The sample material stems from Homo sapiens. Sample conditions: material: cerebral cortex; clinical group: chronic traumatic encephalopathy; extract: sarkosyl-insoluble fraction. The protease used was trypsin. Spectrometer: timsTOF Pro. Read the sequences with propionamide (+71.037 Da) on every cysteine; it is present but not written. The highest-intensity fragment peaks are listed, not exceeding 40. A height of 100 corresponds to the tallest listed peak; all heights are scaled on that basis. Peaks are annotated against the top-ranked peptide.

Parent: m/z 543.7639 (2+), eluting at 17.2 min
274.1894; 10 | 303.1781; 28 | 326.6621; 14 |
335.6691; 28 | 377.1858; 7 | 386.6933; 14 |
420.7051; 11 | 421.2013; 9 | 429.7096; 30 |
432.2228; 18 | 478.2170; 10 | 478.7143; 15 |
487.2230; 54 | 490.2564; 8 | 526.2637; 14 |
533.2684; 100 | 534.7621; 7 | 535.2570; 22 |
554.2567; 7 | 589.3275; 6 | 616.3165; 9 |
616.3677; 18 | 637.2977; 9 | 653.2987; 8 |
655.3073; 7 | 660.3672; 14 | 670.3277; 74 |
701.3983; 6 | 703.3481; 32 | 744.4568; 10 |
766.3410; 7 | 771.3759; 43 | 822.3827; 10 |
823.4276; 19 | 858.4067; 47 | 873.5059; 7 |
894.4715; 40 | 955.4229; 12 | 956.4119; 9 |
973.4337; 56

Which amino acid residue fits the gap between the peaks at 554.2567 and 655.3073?
Delta = 101.0506; match: threonine (T) (residue mass 101.0477).

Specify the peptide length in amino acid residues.
Residues: 9.

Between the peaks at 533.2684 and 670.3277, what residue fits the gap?
Gap of 137.0593 observed, consistent with residue mass 137.0589 for histidine (H).

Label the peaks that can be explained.
y2 (303.18) | y3 (432.22) | y4 (533.27) | y5 (670.33) | y5++ (335.67) | y6 (771.38) | y7 (858.41) | y7++ (429.71) | y8 (973.43) | y8++ (487.22) | b5 (554.26) | b6 (655.31) | y5-NH3 (653.30) | y5-H2O++ (326.66) | y6-H2O++ (377.19) | y7-H2O++ (420.71) | y8-H2O (955.42) | y8-NH3 (956.41) | y8-H2O++ (478.22) | y8-NH3++ (478.71) | b6-H2O (637.30) | b7-H2O (766.34) | a5 (526.26) | precursor-H2O++ (534.76) | precursor-NH3++ (535.26)

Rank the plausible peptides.
IDSTHTEQR
Reliability: 99%

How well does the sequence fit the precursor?
The calculated m/z comes out at 543.7624, for an error of +2.8 ppm.

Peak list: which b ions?
b5 and b6.